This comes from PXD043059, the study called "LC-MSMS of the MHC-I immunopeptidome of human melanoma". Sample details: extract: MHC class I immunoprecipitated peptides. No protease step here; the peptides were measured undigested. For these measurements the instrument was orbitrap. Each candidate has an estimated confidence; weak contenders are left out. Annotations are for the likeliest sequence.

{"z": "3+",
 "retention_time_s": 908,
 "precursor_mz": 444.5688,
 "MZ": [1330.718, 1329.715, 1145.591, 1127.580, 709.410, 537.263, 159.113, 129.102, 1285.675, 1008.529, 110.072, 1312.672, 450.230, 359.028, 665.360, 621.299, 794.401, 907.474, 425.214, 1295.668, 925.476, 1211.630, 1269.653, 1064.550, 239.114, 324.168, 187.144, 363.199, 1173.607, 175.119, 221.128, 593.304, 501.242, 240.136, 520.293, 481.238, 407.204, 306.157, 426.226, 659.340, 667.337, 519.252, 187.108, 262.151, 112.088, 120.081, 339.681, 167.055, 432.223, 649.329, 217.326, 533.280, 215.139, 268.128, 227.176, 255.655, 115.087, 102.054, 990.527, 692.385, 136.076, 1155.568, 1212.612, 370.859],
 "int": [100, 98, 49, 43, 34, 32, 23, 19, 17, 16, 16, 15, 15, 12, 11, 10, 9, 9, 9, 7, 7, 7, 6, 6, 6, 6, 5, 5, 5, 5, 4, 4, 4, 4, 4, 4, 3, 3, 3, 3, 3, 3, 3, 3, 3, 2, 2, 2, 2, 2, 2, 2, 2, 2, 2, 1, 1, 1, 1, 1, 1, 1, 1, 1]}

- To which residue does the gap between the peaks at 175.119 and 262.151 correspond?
  The separation is 87.032, consistent with serine (S) at residue mass 87.032.

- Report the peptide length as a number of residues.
  A total of 12 residues.

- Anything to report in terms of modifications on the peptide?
  No, none.

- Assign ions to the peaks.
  {"175.119": "y1", "262.151": "y2", "363.199": "y3", "450.230": "y4", "537.263": "y5", "665.360": "y6", "794.401": "y7", "1008.529": "y9", "1145.591": "y10", "187.108": "b2", "324.168": "b3", "425.214": "b4", "667.337": "b6", "432.223": "y4-18", "519.252": "y5-18", "990.527": "y9-18", "1127.580": "y10-18", "306.157": "b3-18", "407.204": "b4-18", "520.293": "b5-18", "649.329": "b6-18", "159.113": "a2", "187.144": "internal-TI-28", "215.139": "internal-TI", "239.114": "internal-HT", "481.238": "internal-HTIE", "102.054": "imm. E", "110.072": "imm. H", "112.088": "imm. R-17"}

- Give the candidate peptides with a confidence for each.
  #1 SVHTIEKSSTSR, 0.99

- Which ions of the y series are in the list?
  y1, y2, y3, y4, y5, y6, y7, y9 and y10.

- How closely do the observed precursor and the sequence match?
  Calculation gives m/z 444.5686, hence an error of +0.4 ppm.

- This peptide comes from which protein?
  B-cell receptor-associated protein 29 (BCAP29, Q9UHQ4), residues 75 to 86.

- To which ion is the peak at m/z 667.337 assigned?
  At m/z 667.337: b6, corresponding to the first 6 residues (SVHTIE), charge 1+.